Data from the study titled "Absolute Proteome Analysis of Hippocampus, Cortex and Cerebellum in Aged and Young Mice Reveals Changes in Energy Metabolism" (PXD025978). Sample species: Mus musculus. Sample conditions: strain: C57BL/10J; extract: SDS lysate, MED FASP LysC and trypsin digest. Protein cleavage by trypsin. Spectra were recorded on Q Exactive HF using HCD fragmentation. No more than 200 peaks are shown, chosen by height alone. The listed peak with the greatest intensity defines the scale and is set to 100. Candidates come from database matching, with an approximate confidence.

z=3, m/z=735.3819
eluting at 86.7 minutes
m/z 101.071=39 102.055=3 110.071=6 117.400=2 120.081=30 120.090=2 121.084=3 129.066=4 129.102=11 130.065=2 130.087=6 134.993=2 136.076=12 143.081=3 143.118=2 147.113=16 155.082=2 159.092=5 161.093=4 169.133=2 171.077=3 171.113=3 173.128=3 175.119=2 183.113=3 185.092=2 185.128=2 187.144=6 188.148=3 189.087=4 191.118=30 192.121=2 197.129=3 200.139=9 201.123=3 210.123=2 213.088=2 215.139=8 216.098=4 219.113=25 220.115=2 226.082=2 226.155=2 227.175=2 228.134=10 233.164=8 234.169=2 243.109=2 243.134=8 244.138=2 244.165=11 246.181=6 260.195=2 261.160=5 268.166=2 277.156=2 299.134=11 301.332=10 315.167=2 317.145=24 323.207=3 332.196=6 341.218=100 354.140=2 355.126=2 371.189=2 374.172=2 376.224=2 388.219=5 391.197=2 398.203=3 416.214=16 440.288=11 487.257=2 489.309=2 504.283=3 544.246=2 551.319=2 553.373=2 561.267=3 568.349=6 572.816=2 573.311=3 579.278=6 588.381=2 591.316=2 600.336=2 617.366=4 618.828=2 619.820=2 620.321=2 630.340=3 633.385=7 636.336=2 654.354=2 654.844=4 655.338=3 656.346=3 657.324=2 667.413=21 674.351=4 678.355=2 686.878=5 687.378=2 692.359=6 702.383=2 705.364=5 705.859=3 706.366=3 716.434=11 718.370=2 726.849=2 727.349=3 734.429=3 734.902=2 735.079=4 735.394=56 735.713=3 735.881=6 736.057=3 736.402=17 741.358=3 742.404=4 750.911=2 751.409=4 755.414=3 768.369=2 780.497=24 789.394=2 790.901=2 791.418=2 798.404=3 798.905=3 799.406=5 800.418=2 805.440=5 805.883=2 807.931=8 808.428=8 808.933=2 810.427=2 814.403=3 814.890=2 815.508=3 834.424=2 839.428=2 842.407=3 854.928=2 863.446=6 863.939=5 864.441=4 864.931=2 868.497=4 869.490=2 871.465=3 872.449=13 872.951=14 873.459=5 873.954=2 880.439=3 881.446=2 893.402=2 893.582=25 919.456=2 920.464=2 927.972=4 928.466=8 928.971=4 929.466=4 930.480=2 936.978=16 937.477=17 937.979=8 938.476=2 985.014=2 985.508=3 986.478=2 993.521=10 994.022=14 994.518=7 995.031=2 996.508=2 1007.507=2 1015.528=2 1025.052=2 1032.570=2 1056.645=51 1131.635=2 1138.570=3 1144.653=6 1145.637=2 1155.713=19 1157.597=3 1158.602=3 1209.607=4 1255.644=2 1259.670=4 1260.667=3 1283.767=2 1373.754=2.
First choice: AFLEENQLDYIIRSHEVK
Chance of being right: 99%
PTMs: none; Elemental formula: C99H154N26O31; Theoretical neutral mass: 2203.1273 Da; Explained intensity: 32%; Backbone bonds with an ion: 12 of 17; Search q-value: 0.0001; Organism: Mus musculus; Order taken from the database: A1-F2, Y10-I11, R13-E16
What each peak is: y1 = 147.113, y2 = 246.181, y6 = 755.414, y7 = 868.497, y9 = 1144.653, y10 = 1259.670, y10 2+ = 630.340, y11 2+ = 686.878, y12 2+ = 750.911, y13 2+ = 807.931, y14 2+ = 872.449, y15 2+ = 936.978, y16 2+ = 993.521, b2 = 219.113, b3 = 332.196, y1-H2O = 129.102, y1-NH3 = 130.087, y12-NH3 2+ = 742.404, y14-H2O 2+ = 863.446, y15-H2O 2+ = 927.972, y15-NH3 2+ = 928.466, a2 = 191.118, SHE internal = 354.140, immonium Q = 101.071, immonium E = 102.055, immonium H = 110.071, immonium F = 120.081, immonium Y = 136.076, immonium F 13C = 121.084, a2 13C = 192.121, b2 13C = 220.115, y11 2+ 13C = 687.378, y12 2+ 13C = 751.409, y13 2+ 13C = 808.428, y13 2+ 13C2 = 808.933, y14 2+ 13C = 872.951, y14 2+ 13C2 = 873.459, y14 2+ 13C3 = 873.954, y15-NH3 2+ 13C = 928.971, y15-NH3 2+ 13C2 = 929.466, y15 2+ 13C = 937.477, y15 2+ 13C2 = 937.979, y15 2+ 13C3 = 938.476, y16 2+ 13C = 994.022, y16 2+ 13C2 = 994.518, y10 13C = 1260.667